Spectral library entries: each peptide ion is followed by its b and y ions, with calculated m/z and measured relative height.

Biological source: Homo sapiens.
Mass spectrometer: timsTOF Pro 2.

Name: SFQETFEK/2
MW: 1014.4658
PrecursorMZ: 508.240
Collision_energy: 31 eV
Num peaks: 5
363.166 59 b(3)
423.224 56 y(3)
524.271 95 y(4)
653.314 79 y(5)
781.373 100 y(6)

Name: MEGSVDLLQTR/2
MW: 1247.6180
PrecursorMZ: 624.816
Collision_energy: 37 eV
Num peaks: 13
261.090 86 b(2)
318.112 59 b(3)
404.225 44 y(3)
405.144 41 b(4)
517.309 100 y(4)
619.239 15 b(6)
630.393 78 y(5)
745.420 38 y(6)
844.489 66 y(7)
845.407 28 b(8)
931.521 31 y(8)
988.542 78 y(9)
1117.585 28 y(10)

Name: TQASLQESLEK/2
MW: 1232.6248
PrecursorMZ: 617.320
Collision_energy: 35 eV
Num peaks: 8
230.114 100 b(2)
389.239 17 y(3)
605.314 54 y(5)
733.373 30 y(6)
846.457 44 y(7)
933.489 45 y(8)
958.484 26 b(9)
1004.526 25 y(9)

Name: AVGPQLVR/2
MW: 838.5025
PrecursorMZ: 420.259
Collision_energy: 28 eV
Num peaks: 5
274.187 100 y(2)
515.330 76 y(4)
612.383 54 y(5)
669.404 96 y(6)
768.473 66 y(7)

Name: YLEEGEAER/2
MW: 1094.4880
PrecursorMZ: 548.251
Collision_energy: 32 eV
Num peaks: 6
277.155 92 b(2)
504.241 74 y(4)
561.263 31 y(5)
690.305 90 y(6)
819.348 100 y(7)
932.432 52 y(8)